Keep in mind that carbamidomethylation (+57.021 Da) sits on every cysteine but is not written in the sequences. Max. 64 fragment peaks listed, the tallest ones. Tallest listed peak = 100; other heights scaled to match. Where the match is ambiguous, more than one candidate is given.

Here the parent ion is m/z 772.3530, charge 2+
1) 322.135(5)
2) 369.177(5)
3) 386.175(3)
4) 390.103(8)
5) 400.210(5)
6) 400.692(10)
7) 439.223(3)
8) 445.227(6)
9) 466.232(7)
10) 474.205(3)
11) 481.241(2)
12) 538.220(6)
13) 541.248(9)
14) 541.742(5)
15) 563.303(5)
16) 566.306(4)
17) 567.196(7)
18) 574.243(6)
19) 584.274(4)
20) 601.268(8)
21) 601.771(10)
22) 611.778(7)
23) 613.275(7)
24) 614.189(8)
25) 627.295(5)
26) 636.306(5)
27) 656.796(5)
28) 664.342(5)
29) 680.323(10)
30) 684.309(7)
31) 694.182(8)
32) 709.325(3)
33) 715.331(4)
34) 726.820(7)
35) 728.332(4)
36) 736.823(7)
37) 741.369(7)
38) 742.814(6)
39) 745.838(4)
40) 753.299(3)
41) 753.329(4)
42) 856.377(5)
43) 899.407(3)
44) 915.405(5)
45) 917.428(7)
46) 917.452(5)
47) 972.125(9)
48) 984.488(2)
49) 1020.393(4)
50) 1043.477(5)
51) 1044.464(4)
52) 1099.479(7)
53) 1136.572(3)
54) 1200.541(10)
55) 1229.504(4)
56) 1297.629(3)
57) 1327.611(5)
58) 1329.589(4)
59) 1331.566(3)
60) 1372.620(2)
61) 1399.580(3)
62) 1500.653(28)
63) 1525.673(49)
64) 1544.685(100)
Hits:
#1 TIETGEGQTFWM(ox)K - high, 90%
Chemical formula: C68H102N16O23S | Calculated mass: 1542.7024 Da | Precursor mass error: -7.1 ppm | Explained intensity: 14% | Cleavages seen: 5 of 12 | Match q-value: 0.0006 | Residues whose order the peaks leave open: T1-I2, G5-Q8, F10-K13
Ions assigned: 627.295 y4, 728.332 y5, 1099.479 y9, 1200.541 y10, 1329.589 y11, 445.227 b4, 917.428 b9, 664.342 y5-CH4SO, 541.248 y9-H2O^2+, 541.742 y9-NH3^2+, 613.275 b6-H2O, 899.407 b9-H2O

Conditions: The material is from Flavobacterium johnsoniae. Outer membrane or OMV proteins digested by FASP with trypsin; nanoLC (C18 Aurora 25 cm, 60 min gradient) on timsTOF Pro with DDA-PASEF. Recorded for this sample: medium: CYE medium. For digestion, trypsin was used. The measurements were made on timsTOF Pro.